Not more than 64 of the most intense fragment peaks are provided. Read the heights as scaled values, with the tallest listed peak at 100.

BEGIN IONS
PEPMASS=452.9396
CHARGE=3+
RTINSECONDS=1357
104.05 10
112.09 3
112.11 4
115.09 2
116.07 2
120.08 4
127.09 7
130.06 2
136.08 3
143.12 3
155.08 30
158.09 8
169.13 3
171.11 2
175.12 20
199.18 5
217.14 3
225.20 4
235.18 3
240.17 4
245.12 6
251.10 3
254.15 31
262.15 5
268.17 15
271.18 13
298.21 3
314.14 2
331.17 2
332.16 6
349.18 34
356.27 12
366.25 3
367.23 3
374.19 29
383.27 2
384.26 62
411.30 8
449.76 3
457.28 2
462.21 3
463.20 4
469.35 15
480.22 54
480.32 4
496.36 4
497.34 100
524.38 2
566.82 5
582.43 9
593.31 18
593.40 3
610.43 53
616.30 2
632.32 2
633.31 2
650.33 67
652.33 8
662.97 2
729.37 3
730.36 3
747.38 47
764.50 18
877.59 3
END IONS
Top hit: NK[Dimethyl]LILPGLMSSR
Match confidence: 90%
Next best: none found
PTMs: dimethylation on K2 | Formula: C60H109N17O16S | Error: +0.8 ppm | Share of listed intensity explained: 90% | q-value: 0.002 | Source protein: Methanethiol oxidase (Selenbp2, A0A0R4J135) | Protein positions: 92-103 | Species: Mus musculus
Assigned peaks: 104.05 -> M immonium, 112.09 -> R-NH3 immonium, 127.09 -> b2-H2O++, 143.12 -> int(GL-CO), 155.08 -> int(PG), 158.09 -> y1-NH3, 171.11 -> int(GL), 175.12 -> y1, 240.17 -> b4-H2O++, 245.12 -> y2-NH3, 254.15 -> b2-NH3, 262.15 -> y2, 268.17 -> int(LPG), 271.18 -> b2, 331.17 -> y3-H2O, 332.16 -> y3-NH3, 349.18 -> y3, 356.27 -> a3, 366.25 -> b3-H2O, 367.23 -> b3-NH3, 374.19 -> y7++, 384.26 -> b3, 462.21 -> y4-H2O, 463.20 -> y4-NH3, 469.35 -> a4, 480.22 -> y4, 480.32 -> b4-NH3, 497.34 -> b4, 582.43 -> a5, 593.31 -> y5, 593.40 -> b5-NH3, 610.43 -> b5, 632.32 -> y6-H2O, 633.31 -> y6-NH3, 650.33 -> y6, 729.37 -> y7-H2O, 730.36 -> y7-NH3, 747.38 -> y7, 764.50 -> b7, 877.59 -> b8

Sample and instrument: In terms of species, the sample is from Mus musculus. Experimental condition: strain: C57BL/6; material: liver; health: healthy adult male; extract: tryptic and Lys-C peptides; mix: light and heavy dimethyl-labelled liver digest 1:1. Enzyme: trypsin. Instrument | Q Exactive.